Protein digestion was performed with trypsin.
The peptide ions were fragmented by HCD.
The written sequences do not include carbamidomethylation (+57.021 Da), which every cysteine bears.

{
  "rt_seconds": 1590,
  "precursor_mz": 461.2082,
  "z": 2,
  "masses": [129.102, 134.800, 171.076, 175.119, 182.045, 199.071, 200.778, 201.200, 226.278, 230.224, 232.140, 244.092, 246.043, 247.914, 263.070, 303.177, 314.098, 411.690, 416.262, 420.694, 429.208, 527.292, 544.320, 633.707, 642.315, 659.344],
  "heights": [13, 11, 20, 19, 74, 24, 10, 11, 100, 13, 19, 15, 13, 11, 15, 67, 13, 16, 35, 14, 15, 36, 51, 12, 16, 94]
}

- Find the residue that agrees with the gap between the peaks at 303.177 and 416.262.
  The step is 113.085; leucine or isoleucine (L/I) has residue mass 113.084 and matches it.

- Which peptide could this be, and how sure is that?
  1) DM[Oxidation]DQIAGR, 0.99

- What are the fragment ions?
  659.344 -> y6 | 303.177 -> y3 | 544.320 -> y5 | 527.292 -> y5-NH3 | 416.262 -> y4 | 199.071 -> b2-CH4SO | 232.140 -> y2 | 175.119 -> y1 | 642.315 -> y6-NH3 | 263.070 -> b2 | 244.092 -> DQ internal | 429.208 -> precursor-CH4SO++ | 314.098 -> b3-CH4SO

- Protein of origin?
  Small ribosomal subunit protein eS19 (CHLRE_02g106600v5, A8I403, Chlamydomonas reinhardtii), residues 134 to 141.

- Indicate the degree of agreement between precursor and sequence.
  By calculation the m/z is 461.2084, which means an error of -0.4 ppm.

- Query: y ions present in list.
  y1, y2, y3, y4, y5 and y6.